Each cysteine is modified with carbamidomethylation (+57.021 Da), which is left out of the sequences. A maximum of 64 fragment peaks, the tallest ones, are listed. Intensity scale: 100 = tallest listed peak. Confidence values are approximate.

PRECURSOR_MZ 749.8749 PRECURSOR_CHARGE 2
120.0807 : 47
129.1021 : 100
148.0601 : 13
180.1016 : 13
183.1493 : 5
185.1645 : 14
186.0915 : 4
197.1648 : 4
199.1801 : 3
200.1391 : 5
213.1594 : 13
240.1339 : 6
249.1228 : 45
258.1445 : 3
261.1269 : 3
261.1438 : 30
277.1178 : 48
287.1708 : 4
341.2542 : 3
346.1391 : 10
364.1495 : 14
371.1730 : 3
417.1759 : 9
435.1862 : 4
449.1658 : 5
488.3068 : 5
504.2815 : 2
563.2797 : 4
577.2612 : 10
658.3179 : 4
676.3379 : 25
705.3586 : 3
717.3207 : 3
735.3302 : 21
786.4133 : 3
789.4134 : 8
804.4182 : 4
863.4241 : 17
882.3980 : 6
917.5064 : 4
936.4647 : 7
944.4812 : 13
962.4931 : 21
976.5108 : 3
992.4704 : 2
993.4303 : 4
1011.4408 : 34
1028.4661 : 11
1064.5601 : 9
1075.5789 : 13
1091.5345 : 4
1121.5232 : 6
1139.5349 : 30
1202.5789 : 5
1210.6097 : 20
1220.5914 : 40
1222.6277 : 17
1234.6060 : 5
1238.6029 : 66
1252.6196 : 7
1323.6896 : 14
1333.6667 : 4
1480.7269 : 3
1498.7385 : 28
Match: FESAKGDFEKVLE
Est. probability: 0.99
Modifications: none; Formula: C68H103N15O23; Intensity explained: 65%; Bonds covered: 10 of 12; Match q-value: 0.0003; Protein: Peptidyl-prolyl cis-trans isomerase FKBP5 (FKBP5, Q13451); Residues: 367-379; Taxon: Homo sapiens; Precursor neutral mass: 1497.735 Da
Peak labels:
* 120.0807 = imm. F
* 148.0601 = y1
* 185.1645 = internal-VL-CO
* 200.1391 = internal-AK
* 213.1594 = internal-VL
* 240.1339 = internal-EK-H2O
* 249.1228 = a2
* 258.1445 = internal-EK
* 261.1438 = y2
* 277.1178 = b2
* 287.1708 = internal-SAK
* 341.2542 = internal-KVL
* 346.1391 = b3-H2O
* 364.1495 = b3
* 417.1759 = b4-H2O
* 435.1862 = b4
* 449.1658 = internal-GDFE
* 488.3068 = y4
* 504.2815 = internal-FEKV
* 563.2797 = b5
* 717.3207 = b7-H2O
* 735.3302 = b7
* 882.3980 = b8
* 936.4647 = y8
* 993.4303 = b9-H2O
* 1011.4408 = b9
* 1064.5601 = y9
* 1121.5232 = b10-H2O
* 1139.5349 = b10
* 1210.6097 = a11
* 1220.5914 = b11-H2O
* 1222.6277 = y11
* 1238.6029 = b11
* 1333.6667 = b12-H2O
* 1498.7385 = precursor

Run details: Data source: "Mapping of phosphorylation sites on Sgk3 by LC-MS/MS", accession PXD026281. This one is from Homo sapiens. The sample: strain: HEK 293T cells (expression host); material: purified recombinant Sgk3 protein; extract: GluC digest. The proteins were cleaved with Glu-C. The peptides were measured on Q Exactive. Processing: isotope clusters collapsed and converted to charge 1; other peaks left as measured.